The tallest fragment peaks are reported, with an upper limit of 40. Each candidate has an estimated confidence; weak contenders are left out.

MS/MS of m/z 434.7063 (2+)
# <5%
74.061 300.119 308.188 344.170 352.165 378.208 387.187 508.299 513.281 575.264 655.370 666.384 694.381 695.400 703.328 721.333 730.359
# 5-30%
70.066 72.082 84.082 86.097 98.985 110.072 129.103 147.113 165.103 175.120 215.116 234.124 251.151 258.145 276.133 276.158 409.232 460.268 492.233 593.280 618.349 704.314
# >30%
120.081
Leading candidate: FQTSEEK
Est. probability: 99%
Modified residues: none
Elemental formula: C37H57N9O15
Calculated mass: 867.3974 Da
Share of listed intensity explained: 56%
Source protein: 60S ribosomal protein L3 (PF3D7_1027800, Q8IJC6)
Neutral mass: 867.398 Da
Identified fragments: 147.11 [y1], 276.16 [y2], 492.23 [y4], 593.28 [y5], 721.33 [y6], 276.13 [b2], 129.10 [y1-H2O], 258.15 [y2-H2O], 387.19 [y3-H2O], 575.26 [y5-H2O], 703.33 [y6-H2O], 704.31 [y6-NH3], 352.17 [y6-H2O²⁺], 74.06 [imm. T], 84.08 [imm. K-NH3], 120.08 [imm. F]
Probably co-isolated: GRFVPHR/2 at m/z 434.75, with 175.12 [y1], 409.23 [y3], 460.27 [b4], 508.30 [y4], 655.37 [y5], 694.38 [b6]

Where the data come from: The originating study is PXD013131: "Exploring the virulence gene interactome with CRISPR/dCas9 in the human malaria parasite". The analysed material came from Plasmodium falciparum 3D7. Sample conditions: strain: 3D7. enzyme=trypsin. How were the spectra acquired? On Q Exactive HF-X, using HCD.